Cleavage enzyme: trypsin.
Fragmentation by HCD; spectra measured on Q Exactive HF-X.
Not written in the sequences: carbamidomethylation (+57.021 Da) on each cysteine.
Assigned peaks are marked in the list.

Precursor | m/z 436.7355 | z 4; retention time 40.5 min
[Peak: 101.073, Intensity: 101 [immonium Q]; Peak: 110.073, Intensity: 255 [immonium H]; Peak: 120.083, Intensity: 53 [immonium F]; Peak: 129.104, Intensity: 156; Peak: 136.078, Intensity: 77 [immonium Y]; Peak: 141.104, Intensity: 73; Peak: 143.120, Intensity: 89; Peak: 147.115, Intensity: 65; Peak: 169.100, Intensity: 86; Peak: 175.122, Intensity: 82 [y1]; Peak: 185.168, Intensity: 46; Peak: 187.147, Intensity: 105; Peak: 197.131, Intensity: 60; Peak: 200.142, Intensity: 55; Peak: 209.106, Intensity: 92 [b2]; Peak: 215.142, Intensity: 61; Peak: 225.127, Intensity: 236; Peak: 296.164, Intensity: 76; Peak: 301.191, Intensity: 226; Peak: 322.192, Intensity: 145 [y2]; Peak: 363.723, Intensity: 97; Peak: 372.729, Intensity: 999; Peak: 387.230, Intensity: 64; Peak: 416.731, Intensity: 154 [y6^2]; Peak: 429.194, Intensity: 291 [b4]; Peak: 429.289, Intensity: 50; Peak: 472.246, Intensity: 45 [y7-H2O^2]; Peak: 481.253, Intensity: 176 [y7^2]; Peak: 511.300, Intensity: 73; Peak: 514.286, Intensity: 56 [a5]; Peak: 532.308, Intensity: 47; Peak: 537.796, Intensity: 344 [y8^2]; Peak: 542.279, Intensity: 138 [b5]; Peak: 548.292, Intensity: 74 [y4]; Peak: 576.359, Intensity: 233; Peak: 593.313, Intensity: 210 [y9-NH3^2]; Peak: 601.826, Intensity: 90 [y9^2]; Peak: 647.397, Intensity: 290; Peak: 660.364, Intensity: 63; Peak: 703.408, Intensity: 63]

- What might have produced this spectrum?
  1. HAYGLQLEQRPEFR (near certain, 99%)

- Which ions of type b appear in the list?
  b2, b4 and b5.